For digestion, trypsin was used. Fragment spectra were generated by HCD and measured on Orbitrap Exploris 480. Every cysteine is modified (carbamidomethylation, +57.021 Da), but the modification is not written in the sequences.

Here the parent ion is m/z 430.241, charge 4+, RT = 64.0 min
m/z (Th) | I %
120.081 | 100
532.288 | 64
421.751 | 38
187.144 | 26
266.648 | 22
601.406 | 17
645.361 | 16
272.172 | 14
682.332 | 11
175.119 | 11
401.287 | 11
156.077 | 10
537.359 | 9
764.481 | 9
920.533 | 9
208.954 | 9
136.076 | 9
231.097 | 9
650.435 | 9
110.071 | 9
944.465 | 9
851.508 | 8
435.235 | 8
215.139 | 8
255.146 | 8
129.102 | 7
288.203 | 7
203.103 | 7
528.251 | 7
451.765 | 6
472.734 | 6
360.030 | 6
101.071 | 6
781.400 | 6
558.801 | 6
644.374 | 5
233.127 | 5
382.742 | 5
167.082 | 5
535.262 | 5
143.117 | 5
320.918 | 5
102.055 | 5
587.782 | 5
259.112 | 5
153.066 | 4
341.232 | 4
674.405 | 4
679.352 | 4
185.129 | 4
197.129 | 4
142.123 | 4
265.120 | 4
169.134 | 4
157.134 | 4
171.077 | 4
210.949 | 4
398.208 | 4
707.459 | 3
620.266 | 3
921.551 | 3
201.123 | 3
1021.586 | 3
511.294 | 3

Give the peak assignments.
120.08 -> Imm-F; 532.29 -> y_4; 266.65 -> y_4^2; 272.17 -> y_2; 175.12 -> y_1; 537.36 -> b_5; 764.48 -> b_8; 920.53 -> b_10-H2O; 136.08 -> Imm-Y; 650.44 -> b_6; 851.51 -> b_9; 435.24 -> y_3; 255.15 -> y_2-NH3; 382.74 -> b_8^2; 341.23 -> b_3; 679.35 -> y_5; 185.13 -> b_2; 197.13 -> PV internal; 169.13 -> PV-CO internal; 157.13 -> a_2; 707.46 -> b_7; 1021.59 -> b_11-H2O; 511.29 -> b_11-H2O^2

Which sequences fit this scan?
LARPVLGGSSTFPYPR (0.99)
Likely interfering peptide: LTEYVFHLEH [z=3] - 156.08 -> y_1; 215.14 -> b_2; 535.26 -> y_4; 682.33 -> y_5; 781.40 -> y_6; 944.47 -> y_7